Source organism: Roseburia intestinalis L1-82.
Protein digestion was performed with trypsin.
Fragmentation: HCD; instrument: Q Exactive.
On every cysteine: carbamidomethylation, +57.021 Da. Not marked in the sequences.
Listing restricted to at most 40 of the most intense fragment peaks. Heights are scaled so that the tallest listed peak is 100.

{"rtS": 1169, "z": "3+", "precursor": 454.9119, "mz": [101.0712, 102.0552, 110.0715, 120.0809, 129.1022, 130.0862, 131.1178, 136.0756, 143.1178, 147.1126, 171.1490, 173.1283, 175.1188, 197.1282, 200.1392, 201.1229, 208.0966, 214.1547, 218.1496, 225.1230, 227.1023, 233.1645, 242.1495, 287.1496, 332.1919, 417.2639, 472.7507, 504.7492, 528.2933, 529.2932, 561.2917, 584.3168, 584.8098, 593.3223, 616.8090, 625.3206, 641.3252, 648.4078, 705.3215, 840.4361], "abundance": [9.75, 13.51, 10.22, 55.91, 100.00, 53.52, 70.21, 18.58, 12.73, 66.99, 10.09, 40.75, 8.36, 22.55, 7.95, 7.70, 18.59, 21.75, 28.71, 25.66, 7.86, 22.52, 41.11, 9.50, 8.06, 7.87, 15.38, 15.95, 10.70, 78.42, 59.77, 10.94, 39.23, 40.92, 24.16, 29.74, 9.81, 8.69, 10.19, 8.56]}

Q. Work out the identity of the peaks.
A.
mz,ion
101.07,immonium Q
102.06,immonium E
120.08,immonium F
129.10,y1-H2O
130.09,y1-NH3
147.11,y1
200.14,y2-H2O
201.12,y2-NH3
214.15,a2
218.15,y2
225.12,b2-NH3
227.10,internal-PE
242.15,b2
332.19,y3
472.75,y8-CH4SO++
504.75,y8++
529.29,y9-CH4SO++
561.29,y9++
593.32,y10-CH4SO++
616.81,y10-NH3++
625.32,y10++
641.33,y6-CH4SO
705.32,y6

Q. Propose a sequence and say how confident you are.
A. IQLFRPEM(ox)NAK
Chance of being right: 0.99

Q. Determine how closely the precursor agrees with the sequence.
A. The calculated m/z is 454.9115, so the error is +1.0 ppm.